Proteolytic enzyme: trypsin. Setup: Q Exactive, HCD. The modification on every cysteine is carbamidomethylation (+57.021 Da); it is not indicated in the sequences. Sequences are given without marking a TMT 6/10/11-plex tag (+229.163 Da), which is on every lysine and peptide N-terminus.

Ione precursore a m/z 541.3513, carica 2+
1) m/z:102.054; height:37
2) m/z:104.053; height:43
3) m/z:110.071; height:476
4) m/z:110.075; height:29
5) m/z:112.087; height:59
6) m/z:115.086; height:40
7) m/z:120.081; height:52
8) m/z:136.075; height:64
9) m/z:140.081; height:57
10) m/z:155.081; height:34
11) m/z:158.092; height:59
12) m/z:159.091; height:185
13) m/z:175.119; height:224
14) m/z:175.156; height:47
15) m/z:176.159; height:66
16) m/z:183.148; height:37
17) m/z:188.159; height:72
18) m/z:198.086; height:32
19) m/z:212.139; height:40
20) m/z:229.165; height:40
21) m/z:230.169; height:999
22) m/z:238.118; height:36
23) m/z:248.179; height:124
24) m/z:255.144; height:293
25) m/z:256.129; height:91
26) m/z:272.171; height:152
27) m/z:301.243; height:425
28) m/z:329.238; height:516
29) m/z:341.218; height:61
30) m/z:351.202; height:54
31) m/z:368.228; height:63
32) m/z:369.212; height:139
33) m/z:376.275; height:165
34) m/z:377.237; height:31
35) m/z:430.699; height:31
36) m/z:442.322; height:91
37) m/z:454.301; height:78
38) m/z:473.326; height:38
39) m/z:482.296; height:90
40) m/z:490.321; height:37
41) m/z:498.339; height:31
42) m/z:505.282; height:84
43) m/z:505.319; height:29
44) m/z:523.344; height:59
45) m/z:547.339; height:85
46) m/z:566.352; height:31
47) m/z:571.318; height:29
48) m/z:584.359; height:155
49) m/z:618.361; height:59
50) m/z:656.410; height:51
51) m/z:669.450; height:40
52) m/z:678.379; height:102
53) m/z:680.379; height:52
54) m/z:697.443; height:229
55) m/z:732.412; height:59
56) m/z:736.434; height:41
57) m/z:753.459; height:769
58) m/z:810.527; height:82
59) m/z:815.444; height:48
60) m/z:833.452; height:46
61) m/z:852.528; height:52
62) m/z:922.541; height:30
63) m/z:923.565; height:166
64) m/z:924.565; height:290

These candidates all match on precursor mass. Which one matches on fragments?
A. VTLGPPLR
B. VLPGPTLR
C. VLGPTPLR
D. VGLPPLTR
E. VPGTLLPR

E
A count of matched b and y ions gives 5 for A, 6 for B, 6 for C, 4 for D and 10 for E.

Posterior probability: 99%
Fragment assignments:
- 112.087: immonium R-NH3
- 155.081: int PG
- 158.092: y1-NH3
- 175.119: y1
- 230.169: cleaved tag
- 238.118: int PGT-H2O
- 255.144: y2-NH3
- 256.129: int PGT
- 272.171: y2
- 301.243: a1
- 329.238: b1
- 368.228: y3-NH3
- 369.212: int PGTL
- 377.237: y7(2+)
- 482.296: int PGTLL
- 498.339: y4
- 566.352: b4-H2O
- 584.359: b4
- 656.410: y6
- 669.450: a5
- 697.443: b5
- 736.434: y7-NH3
- 753.459: y7
- 810.527: b6